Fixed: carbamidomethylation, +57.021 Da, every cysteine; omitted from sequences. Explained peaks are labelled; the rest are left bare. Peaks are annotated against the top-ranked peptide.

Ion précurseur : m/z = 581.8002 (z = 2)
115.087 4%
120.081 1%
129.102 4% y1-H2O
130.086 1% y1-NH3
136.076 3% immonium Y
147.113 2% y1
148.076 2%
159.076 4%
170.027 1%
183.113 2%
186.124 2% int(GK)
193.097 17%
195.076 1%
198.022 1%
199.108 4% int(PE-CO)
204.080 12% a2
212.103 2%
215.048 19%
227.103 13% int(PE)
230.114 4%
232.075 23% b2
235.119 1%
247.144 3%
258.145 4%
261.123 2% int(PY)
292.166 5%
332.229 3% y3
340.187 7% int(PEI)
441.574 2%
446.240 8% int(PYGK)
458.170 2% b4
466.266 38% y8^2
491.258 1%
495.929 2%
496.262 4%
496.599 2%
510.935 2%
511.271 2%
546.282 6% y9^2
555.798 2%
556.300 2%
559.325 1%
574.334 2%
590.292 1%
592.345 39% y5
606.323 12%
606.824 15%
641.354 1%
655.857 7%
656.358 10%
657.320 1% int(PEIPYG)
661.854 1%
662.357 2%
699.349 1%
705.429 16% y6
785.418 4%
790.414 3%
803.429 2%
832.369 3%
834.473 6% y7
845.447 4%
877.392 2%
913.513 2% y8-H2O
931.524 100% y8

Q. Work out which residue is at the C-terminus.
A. K (lysine).

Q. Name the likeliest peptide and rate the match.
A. ACPEIPYGKK
Confidence: near certain
Alternative assignments: -